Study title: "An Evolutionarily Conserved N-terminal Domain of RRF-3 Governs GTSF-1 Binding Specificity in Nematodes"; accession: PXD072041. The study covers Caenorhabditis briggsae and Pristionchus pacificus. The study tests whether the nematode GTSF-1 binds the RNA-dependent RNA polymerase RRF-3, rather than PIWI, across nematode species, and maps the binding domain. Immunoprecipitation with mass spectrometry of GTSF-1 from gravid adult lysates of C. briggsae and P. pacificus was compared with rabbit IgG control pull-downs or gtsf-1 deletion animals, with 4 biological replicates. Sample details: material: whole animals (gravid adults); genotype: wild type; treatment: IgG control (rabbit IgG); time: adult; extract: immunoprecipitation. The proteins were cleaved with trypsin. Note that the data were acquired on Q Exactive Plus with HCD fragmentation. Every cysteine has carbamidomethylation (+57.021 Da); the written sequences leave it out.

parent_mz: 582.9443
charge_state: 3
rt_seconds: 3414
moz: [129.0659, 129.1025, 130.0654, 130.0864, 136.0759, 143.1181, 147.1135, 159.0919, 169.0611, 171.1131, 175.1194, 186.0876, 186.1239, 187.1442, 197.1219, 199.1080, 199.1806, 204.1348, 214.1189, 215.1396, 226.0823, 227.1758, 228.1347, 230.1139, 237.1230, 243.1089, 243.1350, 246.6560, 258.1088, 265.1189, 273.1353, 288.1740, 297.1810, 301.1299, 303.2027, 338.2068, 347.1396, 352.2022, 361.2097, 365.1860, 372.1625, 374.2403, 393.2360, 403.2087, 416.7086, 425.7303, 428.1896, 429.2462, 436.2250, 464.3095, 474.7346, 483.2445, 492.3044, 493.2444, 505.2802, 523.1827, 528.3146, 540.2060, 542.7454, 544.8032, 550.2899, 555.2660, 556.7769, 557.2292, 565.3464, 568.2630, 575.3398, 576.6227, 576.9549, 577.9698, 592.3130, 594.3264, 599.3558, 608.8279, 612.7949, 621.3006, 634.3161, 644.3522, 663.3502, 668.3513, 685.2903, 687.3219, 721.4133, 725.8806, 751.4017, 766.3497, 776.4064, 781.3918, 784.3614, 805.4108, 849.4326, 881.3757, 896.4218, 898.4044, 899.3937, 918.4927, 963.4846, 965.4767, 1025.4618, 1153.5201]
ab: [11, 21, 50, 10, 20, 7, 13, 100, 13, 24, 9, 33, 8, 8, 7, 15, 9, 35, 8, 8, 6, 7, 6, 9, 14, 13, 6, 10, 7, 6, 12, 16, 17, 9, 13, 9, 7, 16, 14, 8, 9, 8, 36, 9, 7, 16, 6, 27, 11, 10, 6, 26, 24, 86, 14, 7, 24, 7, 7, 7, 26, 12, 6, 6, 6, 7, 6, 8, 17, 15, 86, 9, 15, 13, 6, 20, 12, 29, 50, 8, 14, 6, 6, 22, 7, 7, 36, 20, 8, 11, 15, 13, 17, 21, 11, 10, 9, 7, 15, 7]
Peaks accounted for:
147.1135	y1
365.1860	y3
436.2250	y4
493.2444	y5
592.3130	y6
663.3502	y7
849.4326	y8
186.0876	b2
428.1896	b4
557.2292	b5
685.2903	b6
784.3614	b7
898.4044	b8
129.1025	y1-H2O
130.0864	y1-NH3
429.2462	y5-CH4SO
528.3146	y6-CH4SO
599.3558	y7-CH4SO
416.7086	y8-NH3²⁺
169.0611	b2-NH3
540.2060	b5-NH3
766.3497	b7-H2O
881.3757	b8-NH3
228.1347	AVG internal
347.1396	GAM[Oxidation]A internal
159.0919	imm. W
Assignment: GQNQEQVNWAVGAM[Oxidation]AK
ID confidence: 99%
Mods: oxidation on M14; Formula: C73H115N23O25S; Mass error: -2.5 ppm; Intensity explained: 39%; Bonds covered: 12 of 15; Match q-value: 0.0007; Species: Pristionchus pacificus; Neutral mass: 1745.811 Da; Order not shown by the fragments: G1-Q2, N3-Q4, M14-A15